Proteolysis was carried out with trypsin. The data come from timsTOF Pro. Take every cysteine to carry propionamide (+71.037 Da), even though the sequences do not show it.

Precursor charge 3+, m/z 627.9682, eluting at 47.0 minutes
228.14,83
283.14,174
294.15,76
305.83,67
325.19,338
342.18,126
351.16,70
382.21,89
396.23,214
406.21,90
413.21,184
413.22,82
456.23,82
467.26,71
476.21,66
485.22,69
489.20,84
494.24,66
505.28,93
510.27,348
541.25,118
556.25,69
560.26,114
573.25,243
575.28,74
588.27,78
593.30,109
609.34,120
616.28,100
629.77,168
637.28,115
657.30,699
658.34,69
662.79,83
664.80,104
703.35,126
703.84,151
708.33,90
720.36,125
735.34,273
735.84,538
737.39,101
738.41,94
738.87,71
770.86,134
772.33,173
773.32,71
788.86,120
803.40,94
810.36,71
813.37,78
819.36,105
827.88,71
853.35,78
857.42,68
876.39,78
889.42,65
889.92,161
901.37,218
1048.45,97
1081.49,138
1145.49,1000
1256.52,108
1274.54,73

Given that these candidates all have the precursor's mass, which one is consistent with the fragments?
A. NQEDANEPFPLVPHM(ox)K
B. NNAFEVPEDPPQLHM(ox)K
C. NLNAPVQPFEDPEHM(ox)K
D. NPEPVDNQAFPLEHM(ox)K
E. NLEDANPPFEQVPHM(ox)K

Choice C (NLNAPVQPFEDPEHM(ox)K). Counting the matched b and y ions gives 1 for A, 1 for B, 18 for C, 2 for D and 3 for E.

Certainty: very strong, 99%
Fragment annotation:
b2: 228.14
internal NAP: 283.14
y2: 294.15
internal PVQ: 325.19
b3: 342.18
internal LNAP: 396.23
b4: 413.21
internal PFED: 489.20
b5: 510.27
y9-CH4SO++: 541.25
y4: 560.26
y9++: 573.25
y5-CH4SO: 593.30
b6: 609.34
y10++: 637.28
y5: 657.30
y12-CH4SO++: 703.35
y12-CH4SO++ isotope: 703.84
y6-CH4SO: 708.33
b7-NH3: 720.36
y12++: 735.34
b7: 737.39
y13++: 770.86
y6: 772.33
y14-NH3++: 819.36
y14++: 827.88
y7: 901.37
y8: 1048.45
y9-CH4SO: 1081.49
y9: 1145.49
y10-NH3: 1256.52